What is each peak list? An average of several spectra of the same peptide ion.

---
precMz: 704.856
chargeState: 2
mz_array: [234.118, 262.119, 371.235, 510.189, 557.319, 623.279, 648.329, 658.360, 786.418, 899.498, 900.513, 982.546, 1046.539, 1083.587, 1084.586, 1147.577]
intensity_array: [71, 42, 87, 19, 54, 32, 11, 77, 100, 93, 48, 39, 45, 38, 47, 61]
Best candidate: NFTM[Oxidation]LQTWPVR - 99%
Mods: oxidation on M4; Elemental formula: C64H97N17O17S; Theoretical neutral mass: 1407.6969 Da; Share of listed intensity explained: 99%; Cleavages seen: 7 of 10; Stretches of unproven order: N1-F2, P9-R11
Fragment matches: [(234.118, "a2"), (262.119, "b2"), (371.235, "y3"), (510.189, "b4"), (557.319, "y4"), (623.279, "b5"), (658.360, "y5"), (786.418, "y6"), (899.498, "y7"), (900.513, "y7 isotope"), (982.546, "y8-CH4SO"), (1046.539, "y8"), (1083.587, "y9-CH4SO"), (1084.586, "y9-CH4SO isotope"), (1147.577, "y9")]

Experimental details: Organism of origin: Zea mays. Fragmentation: CID.